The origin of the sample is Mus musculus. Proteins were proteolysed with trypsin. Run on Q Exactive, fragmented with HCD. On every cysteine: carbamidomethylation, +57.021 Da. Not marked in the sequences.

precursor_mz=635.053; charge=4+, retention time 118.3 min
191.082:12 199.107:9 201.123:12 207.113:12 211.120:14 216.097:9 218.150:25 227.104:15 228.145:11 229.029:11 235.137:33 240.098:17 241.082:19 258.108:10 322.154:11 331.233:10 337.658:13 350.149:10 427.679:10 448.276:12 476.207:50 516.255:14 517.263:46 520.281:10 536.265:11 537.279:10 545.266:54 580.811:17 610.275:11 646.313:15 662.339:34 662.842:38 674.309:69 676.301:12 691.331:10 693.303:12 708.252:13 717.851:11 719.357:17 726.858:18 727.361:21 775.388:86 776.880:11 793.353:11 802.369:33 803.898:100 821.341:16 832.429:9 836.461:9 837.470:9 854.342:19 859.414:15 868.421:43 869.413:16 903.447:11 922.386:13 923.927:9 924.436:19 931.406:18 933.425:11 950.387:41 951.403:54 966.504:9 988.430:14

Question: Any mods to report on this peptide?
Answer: No, nothing to report.

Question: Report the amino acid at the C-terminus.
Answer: It is lysine (K).

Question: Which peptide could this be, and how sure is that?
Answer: ARWMEQEGPEYWERETQIAK, high

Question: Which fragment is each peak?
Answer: {"199.107": "internal PE-CO", "201.123": "y2-NH3", "211.120": "b2-NH3", "218.150": "y2", "227.104": "internal PE", "228.145": "b2", "240.098": "internal EQ-H2O", "258.108": "internal EQ", "322.154": "internal YW-CO", "331.233": "y3", "337.658": "b5²⁺", "350.149": "internal YW", "517.263": "y12³⁺", "536.265": "y13³⁺", "545.266": "b4", "580.811": "y9²⁺", "646.313": "a5", "662.339": "y10²⁺", "662.842": "y10²⁺ iso1", "674.309": "b5", "717.851": "y11-H2O²⁺", "726.858": "y11²⁺", "727.361": "y11²⁺ iso1", "775.388": "y12²⁺", "802.369": "b6", "803.898": "y13²⁺", "859.414": "y14-H2O²⁺", "868.421": "y14²⁺", "923.927": "y15-NH3²⁺", "924.436": "y15-NH3²⁺ iso1", "931.406": "b7", "988.430": "b8"}

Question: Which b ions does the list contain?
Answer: b2, b4, b5, b6, b7 and b8.

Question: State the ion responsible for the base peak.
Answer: m/z 803.898 is assigned as y13²⁺, that is, the last 13 residues (GPEYWERETQIAK), charge 2+.

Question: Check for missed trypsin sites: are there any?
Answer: Count: 2. Location: after R2 and R14.